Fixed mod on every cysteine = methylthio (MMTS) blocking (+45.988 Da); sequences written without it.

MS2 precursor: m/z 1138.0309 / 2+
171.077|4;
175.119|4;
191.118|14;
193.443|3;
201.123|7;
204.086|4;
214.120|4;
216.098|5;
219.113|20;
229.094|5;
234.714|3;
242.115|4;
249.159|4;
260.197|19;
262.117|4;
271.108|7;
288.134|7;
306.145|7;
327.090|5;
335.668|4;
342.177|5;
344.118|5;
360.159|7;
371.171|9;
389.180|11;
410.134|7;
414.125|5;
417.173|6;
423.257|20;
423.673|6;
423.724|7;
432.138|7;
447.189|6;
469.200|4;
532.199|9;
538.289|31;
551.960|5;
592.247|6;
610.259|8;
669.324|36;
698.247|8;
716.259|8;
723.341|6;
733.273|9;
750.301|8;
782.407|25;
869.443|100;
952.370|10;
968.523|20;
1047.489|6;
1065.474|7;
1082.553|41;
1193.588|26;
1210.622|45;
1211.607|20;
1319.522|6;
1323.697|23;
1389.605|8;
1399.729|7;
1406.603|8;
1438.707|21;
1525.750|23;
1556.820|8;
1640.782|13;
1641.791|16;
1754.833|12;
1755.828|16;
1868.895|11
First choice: FASTNNDSDIQNVSLMDYIK
Assignment confidence: 0.99
Mods: none
Error: -0.1 ppm
Share of listed intensity explained: 78%
Backbone bonds with an ion: 17 of 19
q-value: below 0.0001
From protein: Heat shock protein 83 (LOC103514323, A0A1S3D9T9)
Position in protein: 420-439
Precursor neutral mass: 2274.047 Da
Order not fixed by the main ion series: F1-A2, I19-K20
Ion assignments: y2 at 260.20 | y3 at 423.26 | y4 at 538.29 | y5 at 669.32 | y6 at 782.41 | y7 at 869.44 | y8 at 968.52 | y9 at 1082.55 | y10 at 1210.62 | y11 at 1323.70 | y12 at 1438.71 | y13 at 1525.75 | y14 at 1640.78 | y15 at 1754.83 | y16 at 1868.90 | b2 at 219.11 | b3 at 306.15 | b7 at 750.30 | b9 at 952.37 | b13 at 1406.60 | y10-NH3 at 1193.59 | b3-H2O at 288.13 | b4-H2O at 389.18 | b7-NH3 at 733.27 | b13-NH3 at 1389.61 | a2 at 191.12 | internal-SL at 201.12 | internal-NV at 214.12 | internal-TN at 216.10 | internal-NN at 229.09 | internal-QNV at 342.18 | internal-NND at 344.12 | internal-LMD at 360.16 | internal-STNN at 417.17 | internal-NDSD at 432.14 | internal-SLMD at 447.19 | y14 isotope at 1641.79 | y15 isotope at 1755.83

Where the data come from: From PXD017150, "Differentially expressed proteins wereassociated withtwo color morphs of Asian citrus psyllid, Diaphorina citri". The analysed material came from Diaphorina citri. Protease used: trypsin. Spectrometer: Q Exactive.